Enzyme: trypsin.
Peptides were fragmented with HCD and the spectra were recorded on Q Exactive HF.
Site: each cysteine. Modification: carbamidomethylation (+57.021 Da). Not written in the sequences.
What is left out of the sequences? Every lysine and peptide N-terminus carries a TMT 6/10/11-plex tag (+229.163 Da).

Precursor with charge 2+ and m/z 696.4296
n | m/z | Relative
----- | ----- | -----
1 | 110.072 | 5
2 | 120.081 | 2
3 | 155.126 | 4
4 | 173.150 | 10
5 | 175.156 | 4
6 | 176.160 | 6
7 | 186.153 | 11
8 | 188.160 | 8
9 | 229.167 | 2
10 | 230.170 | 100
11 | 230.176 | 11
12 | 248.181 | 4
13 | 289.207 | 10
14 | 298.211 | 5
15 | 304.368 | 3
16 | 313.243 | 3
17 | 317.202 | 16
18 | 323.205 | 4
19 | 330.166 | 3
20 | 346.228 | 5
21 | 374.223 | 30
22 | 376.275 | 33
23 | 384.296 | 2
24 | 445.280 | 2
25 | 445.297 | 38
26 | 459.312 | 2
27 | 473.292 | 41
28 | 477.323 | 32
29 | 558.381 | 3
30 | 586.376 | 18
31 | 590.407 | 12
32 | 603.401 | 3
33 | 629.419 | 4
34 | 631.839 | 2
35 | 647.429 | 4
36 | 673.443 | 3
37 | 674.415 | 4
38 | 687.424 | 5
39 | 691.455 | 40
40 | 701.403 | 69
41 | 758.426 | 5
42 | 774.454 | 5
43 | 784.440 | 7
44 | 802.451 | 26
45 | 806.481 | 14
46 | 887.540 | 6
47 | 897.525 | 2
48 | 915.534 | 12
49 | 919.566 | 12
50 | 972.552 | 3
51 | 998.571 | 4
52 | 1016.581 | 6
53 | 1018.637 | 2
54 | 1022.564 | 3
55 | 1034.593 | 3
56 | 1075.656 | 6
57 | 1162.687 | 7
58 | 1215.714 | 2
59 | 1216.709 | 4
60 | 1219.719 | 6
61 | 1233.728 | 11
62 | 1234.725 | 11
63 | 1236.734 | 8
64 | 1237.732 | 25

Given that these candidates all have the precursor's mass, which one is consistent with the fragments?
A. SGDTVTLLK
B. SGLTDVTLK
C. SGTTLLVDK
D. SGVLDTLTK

D
The b and y ions that match come to 6 for A, 8 for B, 6 for C and 17 for D.

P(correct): 0.99
Explained peaks:
230.170: whole tag
701.403: b5
473.292: b3
691.455: y4
445.297: a3
376.275: y1
477.323: y2
374.223: b2
802.451: b6
586.376: b4
317.202: b1
806.481: y5
590.407: y3
919.566: y6
915.534: b7
289.207: a1
784.440: b6-H2O
887.540: a7
1016.581: b8
1075.656: y8
346.228: y4++
687.424: p-H2O++
774.454: a6
998.571: b8-H2O
558.381: a4
673.443: y4-H2O
330.166: internal LDT
1018.637: y7
897.525: b7-H2O
459.312: y2-H2O